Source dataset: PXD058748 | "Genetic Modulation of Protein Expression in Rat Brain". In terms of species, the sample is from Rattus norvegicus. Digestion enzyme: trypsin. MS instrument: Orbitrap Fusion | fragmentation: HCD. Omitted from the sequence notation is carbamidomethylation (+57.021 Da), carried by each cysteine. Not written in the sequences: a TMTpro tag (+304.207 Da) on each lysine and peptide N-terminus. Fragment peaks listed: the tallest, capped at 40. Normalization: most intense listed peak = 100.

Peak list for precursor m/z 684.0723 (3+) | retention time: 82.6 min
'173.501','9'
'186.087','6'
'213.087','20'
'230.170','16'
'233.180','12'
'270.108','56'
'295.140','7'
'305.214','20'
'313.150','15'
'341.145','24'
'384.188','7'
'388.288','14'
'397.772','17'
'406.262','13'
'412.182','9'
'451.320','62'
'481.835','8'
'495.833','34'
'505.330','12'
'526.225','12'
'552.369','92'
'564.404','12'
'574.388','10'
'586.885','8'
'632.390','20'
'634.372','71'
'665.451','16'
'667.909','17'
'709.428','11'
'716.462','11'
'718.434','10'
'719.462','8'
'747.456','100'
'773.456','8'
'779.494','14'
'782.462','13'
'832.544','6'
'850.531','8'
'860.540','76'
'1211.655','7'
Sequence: TVELLPDGAANLTK, 0.99
Error: -0.8 ppm
Matched intensity: 70%
Bond coverage: 10 of 13
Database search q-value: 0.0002
Protein: Coiled-coil domain-containing protein 22 (Ccdc22, P86182)
Protein positions: 389-402
Neutral mass: 2049.195 Da
Stretches of unproven order: P6-A9
Fragment ions: b4 at 747.456, y2 at 552.369, b5 at 860.540, b3 at 634.372, y1 at 451.320, internal-PDG at 270.108, internal-PDGA at 341.145, intact tag at 305.214, internal-PD at 213.087, y3 at 665.451, y4 at 779.494, b1 at 406.262, internal-PDGAAN at 526.225, b2 at 505.330, internal-PDGAA at 412.182, y5 at 850.531, a4 at 719.462, internal-AN at 186.087, a5 at 832.544